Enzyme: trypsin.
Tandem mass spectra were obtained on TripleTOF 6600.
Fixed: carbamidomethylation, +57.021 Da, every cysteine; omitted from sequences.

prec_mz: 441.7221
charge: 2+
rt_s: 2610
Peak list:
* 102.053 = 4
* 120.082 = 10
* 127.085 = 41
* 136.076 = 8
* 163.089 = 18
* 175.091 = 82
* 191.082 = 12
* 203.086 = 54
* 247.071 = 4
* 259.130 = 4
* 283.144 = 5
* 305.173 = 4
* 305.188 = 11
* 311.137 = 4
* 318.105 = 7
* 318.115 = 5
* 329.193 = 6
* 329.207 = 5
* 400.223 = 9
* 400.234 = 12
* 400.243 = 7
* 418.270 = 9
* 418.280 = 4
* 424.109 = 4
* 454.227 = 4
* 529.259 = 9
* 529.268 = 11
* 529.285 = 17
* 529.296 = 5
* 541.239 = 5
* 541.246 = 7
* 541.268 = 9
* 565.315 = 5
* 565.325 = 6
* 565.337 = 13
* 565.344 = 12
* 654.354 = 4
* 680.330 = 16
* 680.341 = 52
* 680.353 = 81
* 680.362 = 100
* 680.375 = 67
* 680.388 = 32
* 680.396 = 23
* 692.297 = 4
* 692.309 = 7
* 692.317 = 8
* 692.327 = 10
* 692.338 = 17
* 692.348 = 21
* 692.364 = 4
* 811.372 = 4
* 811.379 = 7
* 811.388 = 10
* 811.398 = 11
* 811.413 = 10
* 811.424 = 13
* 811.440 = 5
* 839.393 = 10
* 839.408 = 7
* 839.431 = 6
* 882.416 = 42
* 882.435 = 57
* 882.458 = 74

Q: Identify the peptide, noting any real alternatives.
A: AMDFLTGK, probability 98%

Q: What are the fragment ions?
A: 305.188 y3 | 418.270 y4 | 565.337 y5 | 680.362 y6 | 811.398 y7 | 203.086 b2 | 318.115 b3 | 175.091 a2 | 120.082 immonium F

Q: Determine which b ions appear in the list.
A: b2 and b3.

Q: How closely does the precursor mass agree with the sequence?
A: We calculate m/z 441.7231, so the error is -2.3 ppm.

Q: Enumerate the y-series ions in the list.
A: y3, y4, y5, y6 and y7.

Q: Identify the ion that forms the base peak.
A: m/z 680.362, ion y6, the last 6 residues (DFLTGK), charge 1+.